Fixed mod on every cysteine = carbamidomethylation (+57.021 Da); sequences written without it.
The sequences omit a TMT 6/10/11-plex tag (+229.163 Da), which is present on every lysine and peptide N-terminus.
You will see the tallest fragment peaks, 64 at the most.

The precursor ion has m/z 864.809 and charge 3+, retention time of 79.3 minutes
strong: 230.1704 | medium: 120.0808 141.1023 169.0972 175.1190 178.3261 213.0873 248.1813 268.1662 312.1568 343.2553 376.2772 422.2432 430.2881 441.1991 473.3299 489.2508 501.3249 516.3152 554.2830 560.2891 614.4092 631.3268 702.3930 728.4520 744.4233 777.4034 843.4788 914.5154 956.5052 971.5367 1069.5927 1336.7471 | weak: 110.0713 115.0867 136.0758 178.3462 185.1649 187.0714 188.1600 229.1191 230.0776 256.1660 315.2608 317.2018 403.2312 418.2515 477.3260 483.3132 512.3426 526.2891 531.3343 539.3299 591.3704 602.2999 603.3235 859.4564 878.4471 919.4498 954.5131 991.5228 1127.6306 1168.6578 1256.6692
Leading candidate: ISAINDAGVGEPAVIPDVEIVER
Match confidence: firm, 99%
Calculated mass: 2591.4009 Da
Matched intensity: 72%
Backbone bonds with an ion: 18 of 22
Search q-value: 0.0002
Protein's organism: Homo sapiens
Observed mass: 2591.405 Da
Stretches of unproven order: V9-G10, P12-A13, V18-E19, V21-E22
Identified fragments: 230.1704: whole tag, 956.5052: y(8), 971.5367: b(8), 843.4788: b(6), 744.4233: y(6), 501.3249: b(3), 169.0972: int PA, 614.4092: b(4), 175.1190: y(1), 268.1662: int PAV, 441.1991: int PDVE, 1336.7471: y(12), 914.5154: b(7), 141.1023: int PA-CO, 213.0873: int PD, 430.2881: b(2), 343.2553: b(1), 1069.5927: y(9), 728.4520: b(5), 516.3152: y(4), 554.2830: int PDVEI, 473.3299: a(3), 312.1568: int PDV, 1256.6692: b(11), 315.2608: a(1), 1127.6306: b(10), 859.4564: y(7), 229.1191: int VE, 1168.6578: y(10), 230.0776: int ND, 403.2312: y(3), 187.0714: int DA, 526.2891: y(9)-H2O++, 954.5131: b(8)-NH3, 483.3132: b(3)-H2O

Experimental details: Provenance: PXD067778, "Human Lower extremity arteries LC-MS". The sample comes from Homo sapiens. Sample conditions: material: lower extremity artery. Digestion of the proteins employed trypsin. Setup: TripleTOF 5600, HCD.